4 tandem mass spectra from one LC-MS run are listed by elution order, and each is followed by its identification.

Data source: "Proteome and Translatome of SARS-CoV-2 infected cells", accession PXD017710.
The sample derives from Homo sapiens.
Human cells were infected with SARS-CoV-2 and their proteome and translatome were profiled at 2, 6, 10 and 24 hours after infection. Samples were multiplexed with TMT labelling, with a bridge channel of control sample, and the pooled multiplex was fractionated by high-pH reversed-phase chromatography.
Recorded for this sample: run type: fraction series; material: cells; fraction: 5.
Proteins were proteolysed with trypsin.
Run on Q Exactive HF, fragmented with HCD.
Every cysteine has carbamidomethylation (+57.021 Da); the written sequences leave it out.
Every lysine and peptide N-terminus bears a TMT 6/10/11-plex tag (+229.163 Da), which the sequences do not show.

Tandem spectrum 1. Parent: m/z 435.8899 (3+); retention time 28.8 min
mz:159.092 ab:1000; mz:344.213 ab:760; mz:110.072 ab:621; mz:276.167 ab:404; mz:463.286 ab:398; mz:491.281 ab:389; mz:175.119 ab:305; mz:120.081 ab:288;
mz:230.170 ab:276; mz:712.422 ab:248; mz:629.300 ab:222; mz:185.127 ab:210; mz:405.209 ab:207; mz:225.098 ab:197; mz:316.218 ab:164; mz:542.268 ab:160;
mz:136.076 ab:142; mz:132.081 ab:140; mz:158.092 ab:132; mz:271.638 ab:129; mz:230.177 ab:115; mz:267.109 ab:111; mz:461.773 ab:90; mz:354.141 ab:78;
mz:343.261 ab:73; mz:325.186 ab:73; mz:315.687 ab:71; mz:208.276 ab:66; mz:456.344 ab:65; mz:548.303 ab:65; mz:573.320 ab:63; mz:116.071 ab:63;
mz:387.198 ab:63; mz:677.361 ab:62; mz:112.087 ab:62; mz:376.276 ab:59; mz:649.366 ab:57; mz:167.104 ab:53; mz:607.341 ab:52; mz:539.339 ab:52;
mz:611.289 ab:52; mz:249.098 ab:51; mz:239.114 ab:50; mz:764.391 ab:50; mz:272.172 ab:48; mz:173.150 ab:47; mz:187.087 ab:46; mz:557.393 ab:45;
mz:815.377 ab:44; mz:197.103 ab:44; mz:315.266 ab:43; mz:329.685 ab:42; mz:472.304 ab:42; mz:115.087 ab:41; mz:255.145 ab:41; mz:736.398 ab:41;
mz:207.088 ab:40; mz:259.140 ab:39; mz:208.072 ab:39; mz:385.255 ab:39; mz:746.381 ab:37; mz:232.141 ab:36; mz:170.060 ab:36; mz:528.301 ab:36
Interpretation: NFWSHETR [very strong, 99%]
Molecular formula: C56[13C]4H85N16[15N]O16; Cleavages seen: 7 of 7; From protein: DNA-dependent protein kinase catalytic subunit (PRKDC, P78527); Protein positions: 2523-2530; Residues the ladder does not order: none
Ion assignments:
mz:159.092 ab:1000 = imm. W; mz:344.213 ab:760 = b1; mz:110.072 ab:621 = imm. H; mz:276.167 ab:404 = y2; mz:463.286 ab:398 = a2; mz:491.281 ab:389 = b2; mz:175.119 ab:305 = y1; mz:120.081 ab:288 = imm. F;
mz:230.170 ab:276 = tag ion; mz:712.422 ab:248 = none; mz:629.300 ab:222 = y5; mz:185.127 ab:210 = none; mz:405.209 ab:207 = y3; mz:225.098 ab:197 = int(SH); mz:316.218 ab:164 = a1; mz:542.268 ab:160 = y4;
mz:136.076 ab:142 = none; mz:132.081 ab:140 = none; mz:158.092 ab:132 = y1-NH3; mz:271.638 ab:129 = y4 2+; mz:230.177 ab:115 = none; mz:267.109 ab:111 = int(HE); mz:461.773 ab:90 = none; mz:354.141 ab:78 = int(SHE);
mz:343.261 ab:73 = none; mz:325.186 ab:73 = none; mz:315.687 ab:71 = none; mz:208.276 ab:66 = none; mz:456.344 ab:65 = none; mz:548.303 ab:65 = none; mz:573.320 ab:63 = none; mz:116.071 ab:63 = none;
mz:387.198 ab:63 = y3-H2O; mz:677.361 ab:62 = b3; mz:112.087 ab:62 = imm. R-NH3; mz:376.276 ab:59 = none; mz:649.366 ab:57 = a3; mz:167.104 ab:53 = none; mz:607.341 ab:52 = none; mz:539.339 ab:52 = none;
mz:611.289 ab:52 = y5-H2O; mz:249.098 ab:51 = int(HE-H2O); mz:239.114 ab:50 = int(HE-CO); mz:764.391 ab:50 = b4; mz:272.172 ab:48 = none; mz:173.150 ab:47 = none; mz:187.087 ab:46 = none; mz:557.393 ab:45 = none;
mz:815.377 ab:44 = y6; mz:197.103 ab:44 = int(SH-CO); mz:315.266 ab:43 = none; mz:329.685 ab:42 = none; mz:472.304 ab:42 = none; mz:115.087 ab:41 = none; mz:255.145 ab:41 = none; mz:736.398 ab:41 = a4;
mz:207.088 ab:40 = int(SH-H2O); mz:259.140 ab:39 = y2-NH3; mz:208.072 ab:39 = none; mz:385.255 ab:39 = none; mz:746.381 ab:37 = b4-H2O; mz:232.141 ab:36 = none; mz:170.060 ab:36 = none; mz:528.301 ab:36 = none

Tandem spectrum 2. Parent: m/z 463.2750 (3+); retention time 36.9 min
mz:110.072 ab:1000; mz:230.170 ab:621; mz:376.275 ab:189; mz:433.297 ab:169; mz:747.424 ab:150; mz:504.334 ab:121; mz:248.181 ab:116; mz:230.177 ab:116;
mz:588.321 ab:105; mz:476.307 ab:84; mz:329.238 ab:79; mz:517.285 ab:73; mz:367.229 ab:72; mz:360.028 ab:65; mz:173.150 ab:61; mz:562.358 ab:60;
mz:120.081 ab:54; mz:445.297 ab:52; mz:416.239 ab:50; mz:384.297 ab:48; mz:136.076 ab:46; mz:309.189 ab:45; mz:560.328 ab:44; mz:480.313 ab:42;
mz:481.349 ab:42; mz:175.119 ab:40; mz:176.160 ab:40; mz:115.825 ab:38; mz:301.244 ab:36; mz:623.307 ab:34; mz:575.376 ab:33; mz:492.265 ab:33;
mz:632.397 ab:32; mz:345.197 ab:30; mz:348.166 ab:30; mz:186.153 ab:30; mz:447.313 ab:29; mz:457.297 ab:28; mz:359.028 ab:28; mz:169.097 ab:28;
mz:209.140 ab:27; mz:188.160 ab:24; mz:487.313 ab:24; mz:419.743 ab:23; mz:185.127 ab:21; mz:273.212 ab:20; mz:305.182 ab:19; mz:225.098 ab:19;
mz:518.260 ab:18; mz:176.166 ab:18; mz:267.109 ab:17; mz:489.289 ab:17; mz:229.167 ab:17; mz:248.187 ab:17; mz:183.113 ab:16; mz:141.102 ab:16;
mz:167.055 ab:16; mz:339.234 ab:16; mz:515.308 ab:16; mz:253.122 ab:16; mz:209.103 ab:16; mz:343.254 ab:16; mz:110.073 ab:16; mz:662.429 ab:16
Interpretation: VFVGDHAGK [very strong, 99%]
Molecular formula: C58[13C]8H104N14[15N]2O16; Cleavages seen: 8 of 8; From protein: BLOC-2 complex member HPS5 (HPS5, Q9UPZ3); Protein positions: 138-146; Residues the ladder does not order: none
Ion assignments:
mz:110.072 ab:1000 = imm. H; mz:230.170 ab:621 = tag ion; mz:376.275 ab:189 = y1; mz:433.297 ab:169 = y2; mz:747.424 ab:150 = b5; mz:504.334 ab:121 = y3; mz:248.181 ab:116 = none; mz:230.177 ab:116 = none;
mz:588.321 ab:105 = none; mz:476.307 ab:84 = b2; mz:329.238 ab:79 = b1; mz:517.285 ab:73 = none; mz:367.229 ab:72 = none; mz:360.028 ab:65 = none; mz:173.150 ab:61 = none; mz:562.358 ab:60 = none;
mz:120.081 ab:54 = imm. F; mz:445.297 ab:52 = none; mz:416.239 ab:50 = none; mz:384.297 ab:48 = none; mz:136.076 ab:46 = none; mz:309.189 ab:45 = none; mz:560.328 ab:44 = none; mz:480.313 ab:42 = none;
mz:481.349 ab:42 = none; mz:175.119 ab:40 = none; mz:176.160 ab:40 = none; mz:115.825 ab:38 = none; mz:301.244 ab:36 = a1; mz:623.307 ab:34 = none; mz:575.376 ab:33 = b3; mz:492.265 ab:33 = none;
mz:632.397 ab:32 = b4; mz:345.197 ab:30 = none; mz:348.166 ab:30 = none; mz:186.153 ab:30 = none; mz:447.313 ab:29 = none; mz:457.297 ab:28 = none; mz:359.028 ab:28 = none; mz:169.097 ab:28 = none;
mz:209.140 ab:27 = none; mz:188.160 ab:24 = none; mz:487.313 ab:24 = y3-NH3; mz:419.743 ab:23 = none; mz:185.127 ab:21 = none; mz:273.212 ab:20 = none; mz:305.182 ab:19 = none; mz:225.098 ab:19 = none;
mz:518.260 ab:18 = none; mz:176.166 ab:18 = none; mz:267.109 ab:17 = none; mz:489.289 ab:17 = none; mz:229.167 ab:17 = none; mz:248.187 ab:17 = none; mz:183.113 ab:16 = none; mz:141.102 ab:16 = none;
mz:167.055 ab:16 = none; mz:339.234 ab:16 = none; mz:515.308 ab:16 = none; mz:253.122 ab:16 = none; mz:209.103 ab:16 = int(HA); mz:343.254 ab:16 = none; mz:110.073 ab:16 = none; mz:662.429 ab:16 = none

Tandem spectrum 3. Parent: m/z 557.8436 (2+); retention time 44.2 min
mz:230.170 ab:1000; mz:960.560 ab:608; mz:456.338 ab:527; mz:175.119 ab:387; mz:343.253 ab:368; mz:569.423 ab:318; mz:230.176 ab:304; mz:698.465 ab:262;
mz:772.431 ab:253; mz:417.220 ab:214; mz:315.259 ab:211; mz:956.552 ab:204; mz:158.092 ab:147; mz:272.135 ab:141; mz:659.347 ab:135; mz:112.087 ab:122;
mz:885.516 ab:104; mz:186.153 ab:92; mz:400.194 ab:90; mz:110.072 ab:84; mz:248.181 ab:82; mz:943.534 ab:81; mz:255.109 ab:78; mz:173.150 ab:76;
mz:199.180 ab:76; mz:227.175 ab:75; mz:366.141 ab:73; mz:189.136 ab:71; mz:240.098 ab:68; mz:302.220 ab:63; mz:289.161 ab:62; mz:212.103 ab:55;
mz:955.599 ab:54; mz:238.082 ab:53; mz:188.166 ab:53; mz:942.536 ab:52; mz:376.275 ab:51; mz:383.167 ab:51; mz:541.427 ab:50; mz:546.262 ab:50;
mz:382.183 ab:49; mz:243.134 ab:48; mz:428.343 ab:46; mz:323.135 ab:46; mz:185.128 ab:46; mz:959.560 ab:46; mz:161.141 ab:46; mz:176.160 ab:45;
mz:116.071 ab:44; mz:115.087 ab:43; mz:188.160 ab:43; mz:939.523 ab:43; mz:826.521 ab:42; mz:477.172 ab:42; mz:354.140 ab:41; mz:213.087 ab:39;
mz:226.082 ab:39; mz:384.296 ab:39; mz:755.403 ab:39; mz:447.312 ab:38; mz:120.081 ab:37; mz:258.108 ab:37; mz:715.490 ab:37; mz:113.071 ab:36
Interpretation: ILIEQNR [very strong, 99%]
Molecular formula: C46[13C]4H88N13[15N]O14; Cleavages seen: 6 of 6; From protein: Procollagen-lysine,2-oxoglutarate 5-dioxygenase 2 (PLOD2, O00469); Protein positions: 405-411; Residues the ladder does not order: none
Ion assignments:
mz:230.170 ab:1000 = tag ion; mz:960.560 ab:608 = none; mz:456.338 ab:527 = b2; mz:175.119 ab:387 = y1; mz:343.253 ab:368 = b1; mz:569.423 ab:318 = b3; mz:230.176 ab:304 = none; mz:698.465 ab:262 = b4;
mz:772.431 ab:253 = y6; mz:417.220 ab:214 = y3; mz:315.259 ab:211 = a1; mz:956.552 ab:204 = none; mz:158.092 ab:147 = y1-NH3; mz:272.135 ab:141 = y2-NH3; mz:659.347 ab:135 = y5; mz:112.087 ab:122 = imm. R-NH3;
mz:885.516 ab:104 = none; mz:186.153 ab:92 = none; mz:400.194 ab:90 = y3-NH3; mz:110.072 ab:84 = none; mz:248.181 ab:82 = none; mz:943.534 ab:81 = none; mz:255.109 ab:78 = none; mz:173.150 ab:76 = none;
mz:199.180 ab:76 = int(LI-CO); mz:227.175 ab:75 = int(LI); mz:366.141 ab:73 = none; mz:189.136 ab:71 = none; mz:240.098 ab:68 = int(EQ-H2O); mz:302.220 ab:63 = none; mz:289.161 ab:62 = y2; mz:212.103 ab:55 = none;
mz:955.599 ab:54 = none; mz:238.082 ab:53 = none; mz:188.166 ab:53 = none; mz:942.536 ab:52 = none; mz:376.275 ab:51 = none; mz:383.167 ab:51 = none; mz:541.427 ab:50 = a3; mz:546.262 ab:50 = y4;
mz:382.183 ab:49 = none; mz:243.134 ab:48 = int(IE); mz:428.343 ab:46 = a2; mz:323.135 ab:46 = none; mz:185.128 ab:46 = none; mz:959.560 ab:46 = none; mz:161.141 ab:46 = none; mz:176.160 ab:45 = none;
mz:116.071 ab:44 = none; mz:115.087 ab:43 = none; mz:188.160 ab:43 = none; mz:939.523 ab:43 = none; mz:826.521 ab:42 = b5; mz:477.172 ab:42 = none; mz:354.140 ab:41 = none; mz:213.087 ab:39 = none;
mz:226.082 ab:39 = none; mz:384.296 ab:39 = none; mz:755.403 ab:39 = y6-NH3; mz:447.312 ab:38 = none; mz:120.081 ab:37 = none; mz:258.108 ab:37 = int(EQ); mz:715.490 ab:37 = none; mz:113.071 ab:36 = none

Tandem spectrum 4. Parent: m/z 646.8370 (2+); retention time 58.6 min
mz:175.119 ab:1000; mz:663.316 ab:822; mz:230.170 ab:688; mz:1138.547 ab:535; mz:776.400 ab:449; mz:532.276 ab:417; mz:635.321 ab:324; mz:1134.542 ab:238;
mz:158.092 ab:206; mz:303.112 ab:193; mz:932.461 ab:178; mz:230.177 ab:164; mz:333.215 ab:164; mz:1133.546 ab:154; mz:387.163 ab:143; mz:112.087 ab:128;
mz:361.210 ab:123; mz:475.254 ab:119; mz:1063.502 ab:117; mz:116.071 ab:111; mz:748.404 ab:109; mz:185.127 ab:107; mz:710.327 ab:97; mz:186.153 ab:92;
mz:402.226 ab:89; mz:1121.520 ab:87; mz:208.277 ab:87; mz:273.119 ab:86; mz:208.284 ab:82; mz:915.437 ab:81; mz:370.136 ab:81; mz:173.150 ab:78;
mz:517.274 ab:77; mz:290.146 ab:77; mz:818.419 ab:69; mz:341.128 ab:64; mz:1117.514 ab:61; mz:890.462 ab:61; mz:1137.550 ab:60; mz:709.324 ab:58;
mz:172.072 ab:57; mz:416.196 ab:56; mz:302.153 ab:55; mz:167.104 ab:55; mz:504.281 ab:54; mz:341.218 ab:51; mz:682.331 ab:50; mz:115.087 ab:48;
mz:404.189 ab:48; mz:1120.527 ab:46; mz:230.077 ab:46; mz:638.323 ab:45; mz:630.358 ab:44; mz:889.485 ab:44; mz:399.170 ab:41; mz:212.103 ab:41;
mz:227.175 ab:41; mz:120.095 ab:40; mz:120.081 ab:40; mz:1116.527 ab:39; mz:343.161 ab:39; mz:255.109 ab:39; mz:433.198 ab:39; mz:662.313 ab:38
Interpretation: MNGMLLNDR [very strong, 99%]
Molecular formula: C50[13C]4H94N15[15N]O16S2; Cleavages seen: 8 of 8; Residues the ladder does not order: none
Ion assignments:
mz:175.119 ab:1000 = y1; mz:663.316 ab:822 = b4; mz:230.170 ab:688 = tag ion; mz:1138.547 ab:535 = none; mz:776.400 ab:449 = b5; mz:532.276 ab:417 = b3; mz:635.321 ab:324 = a4; mz:1134.542 ab:238 = none;
mz:158.092 ab:206 = y1-NH3; mz:303.112 ab:193 = int(NGM); mz:932.461 ab:178 = y8; mz:230.177 ab:164 = none; mz:333.215 ab:164 = a1; mz:1133.546 ab:154 = none; mz:387.163 ab:143 = y3-NH3; mz:112.087 ab:128 = imm. R-NH3;
mz:361.210 ab:123 = b1; mz:475.254 ab:119 = b2; mz:1063.502 ab:117 = none; mz:116.071 ab:111 = none; mz:748.404 ab:109 = a5; mz:185.127 ab:107 = none; mz:710.327 ab:97 = none; mz:186.153 ab:92 = none;
mz:402.226 ab:89 = none; mz:1121.520 ab:87 = none; mz:208.277 ab:87 = none; mz:273.119 ab:86 = y2-NH3; mz:208.284 ab:82 = none; mz:915.437 ab:81 = y8-NH3; mz:370.136 ab:81 = none; mz:173.150 ab:78 = none;
mz:517.274 ab:77 = y4; mz:290.146 ab:77 = y2; mz:818.419 ab:69 = y7; mz:341.128 ab:64 = none; mz:1117.514 ab:61 = none; mz:890.462 ab:61 = none; mz:1137.550 ab:60 = none; mz:709.324 ab:58 = none;
mz:172.072 ab:57 = int(NG); mz:416.196 ab:56 = int(NGML); mz:302.153 ab:55 = int(GML); mz:167.104 ab:55 = none; mz:504.281 ab:54 = a3; mz:341.218 ab:51 = int(LLN); mz:682.331 ab:50 = none; mz:115.087 ab:48 = none;
mz:404.189 ab:48 = y3; mz:1120.527 ab:46 = none; mz:230.077 ab:46 = int(ND); mz:638.323 ab:45 = parent-NH3 2+; mz:630.358 ab:44 = y5; mz:889.485 ab:44 = b6; mz:399.170 ab:41 = none; mz:212.103 ab:41 = none;
mz:227.175 ab:41 = int(LL); mz:120.095 ab:40 = none; mz:120.081 ab:40 = none; mz:1116.527 ab:39 = none; mz:343.161 ab:39 = int(LND); mz:255.109 ab:39 = none; mz:433.198 ab:39 = none; mz:662.313 ab:38 = none